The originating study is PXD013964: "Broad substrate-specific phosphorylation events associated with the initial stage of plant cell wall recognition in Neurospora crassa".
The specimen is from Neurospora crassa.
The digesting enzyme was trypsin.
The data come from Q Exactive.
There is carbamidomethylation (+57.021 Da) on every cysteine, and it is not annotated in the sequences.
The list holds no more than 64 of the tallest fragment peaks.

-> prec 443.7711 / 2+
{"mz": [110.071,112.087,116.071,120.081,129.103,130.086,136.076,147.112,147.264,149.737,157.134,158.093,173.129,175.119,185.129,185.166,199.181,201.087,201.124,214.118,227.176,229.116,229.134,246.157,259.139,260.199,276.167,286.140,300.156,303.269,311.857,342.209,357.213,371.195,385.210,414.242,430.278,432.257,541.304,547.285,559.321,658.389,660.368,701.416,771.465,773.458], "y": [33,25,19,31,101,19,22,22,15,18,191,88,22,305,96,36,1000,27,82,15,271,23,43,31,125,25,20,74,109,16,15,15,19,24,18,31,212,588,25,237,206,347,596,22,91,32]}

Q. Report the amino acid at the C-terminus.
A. Arginine, symbol R.

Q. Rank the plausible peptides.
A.
- LILDGVTR: very high

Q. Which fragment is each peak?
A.
m/z 175.119: y1
m/z 276.167: y2
m/z 432.257: y4
m/z 547.285: y5
m/z 660.368: y6
m/z 773.458: y7
m/z 227.176: b2
m/z 158.093: y1-17
m/z 259.139: y2-17
m/z 414.242: y4-18
m/z 199.181: a2
m/z 173.129: int(VT-28)
m/z 201.124: int(VT)
m/z 286.140: int(LDG)
m/z 385.210: int(LDGV)
m/z 112.087: imm. R-17

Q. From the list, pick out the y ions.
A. y1, y2, y4, y5, y6 and y7.

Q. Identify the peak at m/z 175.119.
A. Peak at m/z 175.119, assigned y1: the last residue (R), charge 1+.

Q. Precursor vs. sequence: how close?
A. The expected m/z is 443.7715, making the error -0.8 ppm.

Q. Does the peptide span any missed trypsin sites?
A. None.